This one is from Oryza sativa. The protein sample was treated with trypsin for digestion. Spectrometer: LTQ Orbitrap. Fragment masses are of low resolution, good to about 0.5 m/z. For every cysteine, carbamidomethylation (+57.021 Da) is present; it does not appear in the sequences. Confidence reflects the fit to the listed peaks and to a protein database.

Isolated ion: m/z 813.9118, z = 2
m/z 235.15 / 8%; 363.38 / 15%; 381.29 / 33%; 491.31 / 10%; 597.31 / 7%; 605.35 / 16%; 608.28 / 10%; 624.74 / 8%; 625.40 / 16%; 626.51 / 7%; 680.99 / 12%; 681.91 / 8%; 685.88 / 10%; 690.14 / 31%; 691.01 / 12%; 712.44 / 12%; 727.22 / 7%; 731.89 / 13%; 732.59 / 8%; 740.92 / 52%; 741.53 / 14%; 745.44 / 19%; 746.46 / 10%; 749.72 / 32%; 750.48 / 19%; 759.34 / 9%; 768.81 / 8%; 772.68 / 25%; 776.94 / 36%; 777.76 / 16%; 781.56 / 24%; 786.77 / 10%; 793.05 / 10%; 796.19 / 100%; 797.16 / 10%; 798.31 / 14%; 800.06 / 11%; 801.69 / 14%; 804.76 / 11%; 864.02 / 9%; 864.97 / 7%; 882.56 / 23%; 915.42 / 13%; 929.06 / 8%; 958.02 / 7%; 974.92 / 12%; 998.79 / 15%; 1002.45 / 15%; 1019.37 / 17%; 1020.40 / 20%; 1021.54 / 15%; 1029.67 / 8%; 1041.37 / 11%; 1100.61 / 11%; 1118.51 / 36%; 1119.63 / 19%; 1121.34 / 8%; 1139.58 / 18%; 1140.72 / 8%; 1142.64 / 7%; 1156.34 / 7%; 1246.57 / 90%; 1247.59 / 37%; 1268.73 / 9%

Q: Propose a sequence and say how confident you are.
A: MVQEHSGLHVQPHK (confident)

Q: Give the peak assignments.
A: y3+ at 381.29, y4-H2O+ at 491.31, a5+ at 597.31, y5+ or b5-NH3+ at 608.28, b5+ at 625.40, b5+ M+1 at 626.51, b6+ at 712.44, y6-H2O+ at 727.22, b13++ at 740.92, y6+ at 745.44, y6+ M+1 at 746.46, precursor-H2O++ at 804.76, b8+ at 882.56, y8+ at 915.42, y9+ or b9-NH3+ at 1002.45, b9+ at 1019.37, b10-H2O+ at 1100.61, b10+ at 1118.51, b10+ M+1 at 1119.63, y10+ at 1139.58, y10+ M+1 at 1140.72, b11+ at 1246.57, b11+ M+1 at 1247.59, y11+ at 1268.73

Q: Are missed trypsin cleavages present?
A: Zero.